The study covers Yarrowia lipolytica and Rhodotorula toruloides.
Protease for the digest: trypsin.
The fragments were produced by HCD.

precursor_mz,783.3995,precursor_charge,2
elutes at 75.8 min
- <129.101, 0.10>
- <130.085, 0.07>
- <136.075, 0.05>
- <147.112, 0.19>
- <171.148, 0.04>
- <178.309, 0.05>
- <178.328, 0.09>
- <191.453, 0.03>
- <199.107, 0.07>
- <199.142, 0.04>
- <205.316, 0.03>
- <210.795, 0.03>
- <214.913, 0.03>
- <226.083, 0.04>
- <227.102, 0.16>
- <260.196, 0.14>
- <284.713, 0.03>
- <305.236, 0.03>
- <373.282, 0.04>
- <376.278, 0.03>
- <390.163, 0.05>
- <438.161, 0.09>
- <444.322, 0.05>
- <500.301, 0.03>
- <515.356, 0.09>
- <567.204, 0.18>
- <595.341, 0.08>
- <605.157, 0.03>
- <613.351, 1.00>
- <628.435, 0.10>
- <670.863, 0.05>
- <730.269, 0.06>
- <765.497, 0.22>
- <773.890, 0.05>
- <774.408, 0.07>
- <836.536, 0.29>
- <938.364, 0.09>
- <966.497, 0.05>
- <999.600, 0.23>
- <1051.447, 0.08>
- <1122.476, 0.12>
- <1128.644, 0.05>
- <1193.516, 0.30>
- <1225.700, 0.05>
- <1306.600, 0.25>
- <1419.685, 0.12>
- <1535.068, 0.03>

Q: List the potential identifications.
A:
- [Gln->pyro-Glu]-QNDPEYAHLAALLK | 99%

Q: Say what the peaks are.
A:
129.101 → y1-H2O
130.085 → y1-NH3
136.075 → Y immonium
147.112 → y1
199.107 → PE-CO internal
226.083 → b2
227.102 → PE internal
260.196 → y2
373.282 → y3
390.163 → PEY internal
438.161 → b4
444.322 → y4
500.301 → y9++
515.356 → y5
567.204 → b5
613.351 → y11++
628.435 → y6
670.863 → y12++
730.269 → b6
765.497 → y7
774.408 → precursor-H2O++
836.536 → y8
938.364 → b8
999.600 → y9
1051.447 → b9
1122.476 → b10
1128.644 → y10
1193.516 → b11
1225.700 → y11
1306.600 → b12
1419.685 → b13

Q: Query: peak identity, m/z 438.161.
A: m/z 438.161 = b4; the first 4 residues (QNDP), charge 1+.

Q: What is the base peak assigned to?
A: m/z 613.351 = y11++; the last 11 residues (PEYAHLAALLK), charge 2+.

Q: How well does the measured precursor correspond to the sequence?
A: The theoretical value, m/z 783.4016, yields a relative error of -2.6 ppm.

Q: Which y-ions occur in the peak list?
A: y1, y2, y3, y4, y5, y6, y7, y8, y9, y10, y11 and y12.